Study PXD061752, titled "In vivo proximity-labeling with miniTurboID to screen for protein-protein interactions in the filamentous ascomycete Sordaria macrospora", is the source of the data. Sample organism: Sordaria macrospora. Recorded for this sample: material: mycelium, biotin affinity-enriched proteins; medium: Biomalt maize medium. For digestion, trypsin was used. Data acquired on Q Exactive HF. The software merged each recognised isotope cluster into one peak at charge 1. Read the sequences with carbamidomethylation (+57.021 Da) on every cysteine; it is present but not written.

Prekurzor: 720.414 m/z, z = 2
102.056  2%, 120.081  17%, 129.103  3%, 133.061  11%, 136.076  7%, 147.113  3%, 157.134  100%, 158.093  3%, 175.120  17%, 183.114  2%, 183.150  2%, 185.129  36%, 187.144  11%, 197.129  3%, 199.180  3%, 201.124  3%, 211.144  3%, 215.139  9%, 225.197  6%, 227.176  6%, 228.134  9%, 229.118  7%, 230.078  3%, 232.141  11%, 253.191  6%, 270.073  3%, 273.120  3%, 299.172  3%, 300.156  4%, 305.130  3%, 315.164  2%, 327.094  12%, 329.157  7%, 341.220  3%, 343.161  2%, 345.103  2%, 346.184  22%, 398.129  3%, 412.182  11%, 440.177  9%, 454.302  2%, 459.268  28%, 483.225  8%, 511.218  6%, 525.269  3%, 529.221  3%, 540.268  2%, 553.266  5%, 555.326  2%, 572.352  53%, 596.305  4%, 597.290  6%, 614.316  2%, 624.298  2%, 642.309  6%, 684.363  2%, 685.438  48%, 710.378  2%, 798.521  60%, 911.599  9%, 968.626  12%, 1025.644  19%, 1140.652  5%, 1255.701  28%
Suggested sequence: ALS[+27.9949]DGGLLILLNGR, probable, 90%
Elemental formula: C63H110N18O20
Measured neutral mass: 1438.813 Da
Residues whose order the peaks leave open: A1-L2
Fragment annotation: {"157.134": "a2", "158.093": "y1-NH3", "175.120": "y1", "185.129": "b2", "199.180": "internal-LL-CO", "201.124": "internal-LS[+27.9949]-CO", "227.176": "internal-LL", "228.134": "internal-LN", "229.118": "internal-LS[+27.9949]", "230.078": "internal-DGG", "232.141": "y2", "300.156": "b3", "329.157": "y3-NH3", "341.220": "internal-LLN", "343.161": "internal-DGGL", "345.103": "internal-S[+27.9949]DGG", "346.184": "y3", "454.302": "internal-ILLN", "459.268": "y4", "511.218": "b6-H2O", "529.221": "b6", "555.326": "y5-NH3", "572.352": "y5", "614.316": "a7", "624.298": "b7-H2O", "642.309": "b7", "685.438": "y6", "798.521": "y7", "911.599": "y8", "968.626": "y9", "1025.644": "y10", "1255.701": "y12"}